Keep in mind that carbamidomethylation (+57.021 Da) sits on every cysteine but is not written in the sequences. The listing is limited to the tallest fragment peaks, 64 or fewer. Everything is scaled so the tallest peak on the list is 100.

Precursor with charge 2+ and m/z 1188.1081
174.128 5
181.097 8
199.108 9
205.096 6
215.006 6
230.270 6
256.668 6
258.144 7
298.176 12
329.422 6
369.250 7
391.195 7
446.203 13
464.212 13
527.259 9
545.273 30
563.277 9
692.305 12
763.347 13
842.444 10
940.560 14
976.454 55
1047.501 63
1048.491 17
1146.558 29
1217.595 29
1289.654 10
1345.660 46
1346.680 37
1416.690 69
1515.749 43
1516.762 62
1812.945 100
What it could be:
  FGVSATPTVVAGAAVAGGVAAESEEK (confidence 85%)
  something unlisted (confidence 15%)
PTMs: none; Calculated monoisotopic mass: 2374.2016 Da; Precursor mass error: +0.0 ppm; Cleavages seen: 12 of 25; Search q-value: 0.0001; Species: Helicobacter pylori; Order not fixed by the main ion series: F1-G2, V3-S4, A5-T6, P7-V9, G12-A13, G17-V19, A21-K26
Explained peaks:
181.10  int. TP-H2O
199.11  int. TP
205.10  b2
258.14  y2-H2O
298.18  int. PTV
391.20  b4
545.27  b6-H2O
563.28  b6
692.31  y6
763.35  y7
842.44  b9-H2O
976.45  y10
1047.50  y11
1146.56  y12
1217.60  y13
1345.66  y15
1416.69  y16
1515.75  y17
1516.76  y17 iso1
1812.95  y20

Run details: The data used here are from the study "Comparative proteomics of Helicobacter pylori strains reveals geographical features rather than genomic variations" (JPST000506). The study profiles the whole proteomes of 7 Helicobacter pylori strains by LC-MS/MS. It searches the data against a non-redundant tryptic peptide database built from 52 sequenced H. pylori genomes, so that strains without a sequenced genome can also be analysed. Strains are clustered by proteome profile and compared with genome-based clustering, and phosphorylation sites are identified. Conditions of this sample: organism: Helicobacter pylori. Enzyme: trypsin.